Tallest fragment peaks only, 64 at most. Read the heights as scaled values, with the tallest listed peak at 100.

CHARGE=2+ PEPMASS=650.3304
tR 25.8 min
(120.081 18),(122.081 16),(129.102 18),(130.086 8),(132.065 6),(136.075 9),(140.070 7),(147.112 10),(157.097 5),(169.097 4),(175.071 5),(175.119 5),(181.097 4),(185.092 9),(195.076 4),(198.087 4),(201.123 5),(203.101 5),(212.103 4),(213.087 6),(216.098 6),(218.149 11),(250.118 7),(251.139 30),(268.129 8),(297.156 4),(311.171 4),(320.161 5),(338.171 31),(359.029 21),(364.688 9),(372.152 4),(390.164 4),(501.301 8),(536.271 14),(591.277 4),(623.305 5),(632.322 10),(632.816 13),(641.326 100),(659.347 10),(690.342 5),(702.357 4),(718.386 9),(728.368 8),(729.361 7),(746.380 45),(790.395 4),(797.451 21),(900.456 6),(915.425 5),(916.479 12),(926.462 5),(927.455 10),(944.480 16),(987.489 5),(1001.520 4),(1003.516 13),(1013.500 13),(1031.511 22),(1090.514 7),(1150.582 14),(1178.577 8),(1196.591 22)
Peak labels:
mz,ion
641.326,b5
746.380,y6
129.102,y1-H2O
536.271,b4-H2O
147.112,y1
659.347,y5
136.075,immonium Y
364.688,y6-H2O^2
728.368,y6-H2O
130.086,y1-NH3
623.305,b5-H2O
Top candidate: KHKC[Carbamidomethyl]SVYYSK (confidence 80%)

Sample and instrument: The sample under study is from Homo sapiens. Sample details: strain: OSU-CLL; material: cells; treatment: alkyne-tagged analog 19; time: 2 h; extract: click-chemistry biotin azide streptavidin pull-down, tryptic digest. Proteins were digested with trypsin. Measured on Orbitrap Fusion Lumos (HCD).